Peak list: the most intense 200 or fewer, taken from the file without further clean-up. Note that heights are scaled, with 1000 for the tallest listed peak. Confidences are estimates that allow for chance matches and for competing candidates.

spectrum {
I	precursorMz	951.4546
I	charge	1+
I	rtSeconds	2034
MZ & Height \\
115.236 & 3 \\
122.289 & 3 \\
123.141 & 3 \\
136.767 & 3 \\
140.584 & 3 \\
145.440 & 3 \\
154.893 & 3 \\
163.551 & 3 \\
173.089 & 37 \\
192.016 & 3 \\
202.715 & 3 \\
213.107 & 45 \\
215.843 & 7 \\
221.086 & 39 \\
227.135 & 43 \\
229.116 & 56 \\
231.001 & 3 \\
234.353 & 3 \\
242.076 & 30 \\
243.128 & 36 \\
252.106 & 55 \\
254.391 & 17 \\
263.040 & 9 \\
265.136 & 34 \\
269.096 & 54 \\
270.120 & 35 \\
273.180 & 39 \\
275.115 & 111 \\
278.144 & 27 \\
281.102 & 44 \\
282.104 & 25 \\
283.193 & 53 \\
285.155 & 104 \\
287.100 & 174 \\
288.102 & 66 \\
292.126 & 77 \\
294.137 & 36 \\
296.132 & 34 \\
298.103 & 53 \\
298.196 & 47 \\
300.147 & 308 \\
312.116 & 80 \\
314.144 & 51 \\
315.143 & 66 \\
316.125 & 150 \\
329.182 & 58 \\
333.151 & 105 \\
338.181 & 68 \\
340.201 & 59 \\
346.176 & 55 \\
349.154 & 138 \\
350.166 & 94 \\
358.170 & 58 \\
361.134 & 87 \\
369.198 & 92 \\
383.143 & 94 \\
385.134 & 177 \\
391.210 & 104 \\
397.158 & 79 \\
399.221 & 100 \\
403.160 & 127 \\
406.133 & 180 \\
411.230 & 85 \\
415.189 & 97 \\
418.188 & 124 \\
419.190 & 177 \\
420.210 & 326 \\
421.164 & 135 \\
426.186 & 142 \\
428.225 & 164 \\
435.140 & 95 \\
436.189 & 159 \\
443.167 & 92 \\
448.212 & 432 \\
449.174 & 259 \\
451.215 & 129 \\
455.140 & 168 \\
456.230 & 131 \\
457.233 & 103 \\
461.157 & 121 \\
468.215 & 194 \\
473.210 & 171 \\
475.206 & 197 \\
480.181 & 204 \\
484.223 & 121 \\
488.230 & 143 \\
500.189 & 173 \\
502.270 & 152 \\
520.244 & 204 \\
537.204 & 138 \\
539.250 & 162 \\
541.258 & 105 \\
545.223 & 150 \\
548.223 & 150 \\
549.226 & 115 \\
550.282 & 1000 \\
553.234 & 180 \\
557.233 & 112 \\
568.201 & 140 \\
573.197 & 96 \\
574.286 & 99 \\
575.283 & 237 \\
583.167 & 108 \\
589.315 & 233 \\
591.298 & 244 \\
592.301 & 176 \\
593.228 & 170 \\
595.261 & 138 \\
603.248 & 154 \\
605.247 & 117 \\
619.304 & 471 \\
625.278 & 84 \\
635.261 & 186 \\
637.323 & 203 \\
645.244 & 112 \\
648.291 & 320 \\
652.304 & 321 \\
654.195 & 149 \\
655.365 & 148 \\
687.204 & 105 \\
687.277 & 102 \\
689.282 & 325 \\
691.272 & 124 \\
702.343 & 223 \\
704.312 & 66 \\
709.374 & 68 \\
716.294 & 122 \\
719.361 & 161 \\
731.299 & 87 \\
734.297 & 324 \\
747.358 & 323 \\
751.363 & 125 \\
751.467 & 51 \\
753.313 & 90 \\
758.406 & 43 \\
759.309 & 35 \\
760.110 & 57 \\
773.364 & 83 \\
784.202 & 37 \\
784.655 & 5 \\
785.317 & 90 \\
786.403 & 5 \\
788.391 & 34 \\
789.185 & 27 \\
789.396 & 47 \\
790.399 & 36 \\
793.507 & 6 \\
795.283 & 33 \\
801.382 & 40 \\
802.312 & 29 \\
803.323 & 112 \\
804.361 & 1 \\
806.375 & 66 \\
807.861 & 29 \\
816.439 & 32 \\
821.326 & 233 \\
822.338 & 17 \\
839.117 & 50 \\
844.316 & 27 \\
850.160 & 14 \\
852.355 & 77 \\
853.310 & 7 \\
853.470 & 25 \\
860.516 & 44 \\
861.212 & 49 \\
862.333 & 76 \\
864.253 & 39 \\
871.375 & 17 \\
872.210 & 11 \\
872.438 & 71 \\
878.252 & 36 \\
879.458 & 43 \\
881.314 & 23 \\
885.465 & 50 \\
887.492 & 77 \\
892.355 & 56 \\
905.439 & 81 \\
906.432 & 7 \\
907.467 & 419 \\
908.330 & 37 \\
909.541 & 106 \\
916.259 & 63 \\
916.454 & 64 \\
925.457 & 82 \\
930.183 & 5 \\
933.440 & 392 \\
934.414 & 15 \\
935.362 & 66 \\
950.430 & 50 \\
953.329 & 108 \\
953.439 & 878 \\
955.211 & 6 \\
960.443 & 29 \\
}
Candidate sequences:
  AEVVGYQW (confident)
Error: -2.6 ppm; Matched intensity: 16%; Bond coverage: 6 of 7; Protein: Acyl-coenzyme A diphosphatase NUDT19 (NUDT19, A8MXV4); Taxon: Homo sapiens; Order taken from the database: A1-E2
Assignments:
333.15 → y2
553.23 → y4
652.30 → y5
751.36 → y6
300.15 → b3
399.22 → b4
456.23 → b5
619.30 → b6
747.36 → b7
315.14 → y2-H2O
635.26 → y5-NH3
173.09 → a2
591.30 → a6
719.36 → a7
933.44 → precursor-H2O
934.41 → precursor-NH3
592.30 → a6 M+1

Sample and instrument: The sample was taken from Homo sapiens. Sample conditions: material: pleural effusion cells; clinical group: epithelioid malignant pleural mesothelioma; extract: HLA class I peptides (W6/32 immunoprecipitation). Digestion protocol: none (no protease). The experiment used Bruker Daltonics timsTOF series as its mass spectrometer.